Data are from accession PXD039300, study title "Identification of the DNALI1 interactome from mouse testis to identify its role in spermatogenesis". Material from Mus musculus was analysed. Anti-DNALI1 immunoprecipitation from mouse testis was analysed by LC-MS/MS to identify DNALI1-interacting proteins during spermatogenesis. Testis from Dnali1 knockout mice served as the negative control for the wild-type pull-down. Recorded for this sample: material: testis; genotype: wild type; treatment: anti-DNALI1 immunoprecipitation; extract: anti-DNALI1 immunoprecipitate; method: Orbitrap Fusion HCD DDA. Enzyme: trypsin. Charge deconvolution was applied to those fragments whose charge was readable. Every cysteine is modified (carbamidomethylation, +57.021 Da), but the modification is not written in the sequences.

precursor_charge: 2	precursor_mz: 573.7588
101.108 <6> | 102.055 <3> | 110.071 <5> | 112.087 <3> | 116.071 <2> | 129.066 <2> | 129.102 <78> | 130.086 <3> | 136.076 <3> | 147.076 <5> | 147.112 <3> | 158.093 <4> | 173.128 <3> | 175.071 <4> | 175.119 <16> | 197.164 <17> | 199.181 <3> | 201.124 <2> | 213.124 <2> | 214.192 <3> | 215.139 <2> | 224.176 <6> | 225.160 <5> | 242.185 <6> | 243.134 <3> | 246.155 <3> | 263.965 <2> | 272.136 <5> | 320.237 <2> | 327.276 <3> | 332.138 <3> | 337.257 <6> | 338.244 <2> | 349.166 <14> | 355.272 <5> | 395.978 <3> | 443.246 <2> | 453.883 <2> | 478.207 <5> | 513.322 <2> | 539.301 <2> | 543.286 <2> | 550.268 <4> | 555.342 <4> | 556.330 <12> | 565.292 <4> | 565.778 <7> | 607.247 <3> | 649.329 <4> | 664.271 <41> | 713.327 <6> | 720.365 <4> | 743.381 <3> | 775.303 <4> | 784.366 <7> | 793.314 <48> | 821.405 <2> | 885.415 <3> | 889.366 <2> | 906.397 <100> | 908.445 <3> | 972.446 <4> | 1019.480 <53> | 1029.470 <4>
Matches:
- SSSTAYM(+15.99)DLR (0.90)
Mods: oxidation on M7; Elemental formula: C46H75N13O19S; Monoisotopic mass: 1145.5023 Da; Precursor mass error: +0.7 ppm; Explained intensity: 12%; Order not shown by the fragments: M7-L9
Marked peaks: 112.087 = imm R-NH3 | 136.076 = imm Y | 147.076 = a2 | 158.093 = y1-NH3 | 175.071 = b2 | 175.119 = y1 | 550.268 = y4 | 649.329 = y5-CH4SO | 713.327 = y5 | 720.365 = y6-CH4SO | 784.366 = y6 | 885.415 = y7 | 908.445 = y8-CH4SO | 972.446 = y8